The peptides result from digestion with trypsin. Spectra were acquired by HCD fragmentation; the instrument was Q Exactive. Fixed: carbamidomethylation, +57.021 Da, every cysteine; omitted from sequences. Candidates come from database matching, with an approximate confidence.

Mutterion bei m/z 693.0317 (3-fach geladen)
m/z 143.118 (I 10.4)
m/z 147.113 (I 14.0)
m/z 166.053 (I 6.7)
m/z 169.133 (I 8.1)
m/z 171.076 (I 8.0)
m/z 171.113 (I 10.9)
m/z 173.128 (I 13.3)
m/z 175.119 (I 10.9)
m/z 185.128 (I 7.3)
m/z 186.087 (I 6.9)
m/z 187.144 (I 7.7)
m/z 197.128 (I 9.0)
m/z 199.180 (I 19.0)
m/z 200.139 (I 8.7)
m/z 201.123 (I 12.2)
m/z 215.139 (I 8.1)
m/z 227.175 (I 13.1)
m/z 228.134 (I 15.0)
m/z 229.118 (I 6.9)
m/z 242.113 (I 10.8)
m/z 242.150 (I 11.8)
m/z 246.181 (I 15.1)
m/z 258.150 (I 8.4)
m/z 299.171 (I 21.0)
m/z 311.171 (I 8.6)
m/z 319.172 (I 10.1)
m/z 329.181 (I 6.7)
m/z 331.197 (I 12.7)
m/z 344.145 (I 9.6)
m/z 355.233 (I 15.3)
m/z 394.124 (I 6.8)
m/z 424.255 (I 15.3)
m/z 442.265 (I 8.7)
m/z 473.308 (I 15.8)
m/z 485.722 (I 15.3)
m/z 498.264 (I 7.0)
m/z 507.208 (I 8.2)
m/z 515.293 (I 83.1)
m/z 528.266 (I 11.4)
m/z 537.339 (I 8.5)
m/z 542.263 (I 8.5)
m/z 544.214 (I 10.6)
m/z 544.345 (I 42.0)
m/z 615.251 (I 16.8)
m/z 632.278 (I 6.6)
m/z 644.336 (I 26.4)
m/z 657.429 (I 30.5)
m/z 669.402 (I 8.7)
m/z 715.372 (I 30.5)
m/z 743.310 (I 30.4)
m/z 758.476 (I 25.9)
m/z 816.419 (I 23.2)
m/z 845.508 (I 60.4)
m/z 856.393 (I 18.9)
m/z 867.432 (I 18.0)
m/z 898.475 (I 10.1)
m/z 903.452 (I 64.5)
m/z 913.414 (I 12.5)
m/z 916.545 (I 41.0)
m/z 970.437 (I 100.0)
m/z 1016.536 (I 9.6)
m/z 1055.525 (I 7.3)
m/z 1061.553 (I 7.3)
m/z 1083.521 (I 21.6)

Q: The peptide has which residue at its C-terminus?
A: Arginine, i.e. R.

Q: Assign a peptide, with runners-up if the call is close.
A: ILQSIIDDYISTAEPVGSR, probability 0.99

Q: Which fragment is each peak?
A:
- y1, 175.119
- y3, 319.172
- y5, 515.293
- y5²⁺, 258.150
- y6, 644.336
- y7, 715.372
- y8, 816.419
- y9, 903.452
- y10, 1016.536
- b2, 227.175
- b3, 355.233
- b4, 442.265
- b9, 1061.553
- y5-NH3, 498.264
- b4-H2O, 424.255
- b5-H2O, 537.339
- a2, 199.180
- internal-LQS-H2O, 311.171
- internal-LQS, 329.181
- internal-IDD, 344.145
- internal-DDY, 394.124
- internal-IDDY, 507.208

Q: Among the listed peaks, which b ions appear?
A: b2, b3, b4 and b9.

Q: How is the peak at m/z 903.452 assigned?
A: The signal at m/z 903.452 is annotated y9: the last 9 residues (STAEPVGSR), charge 1+.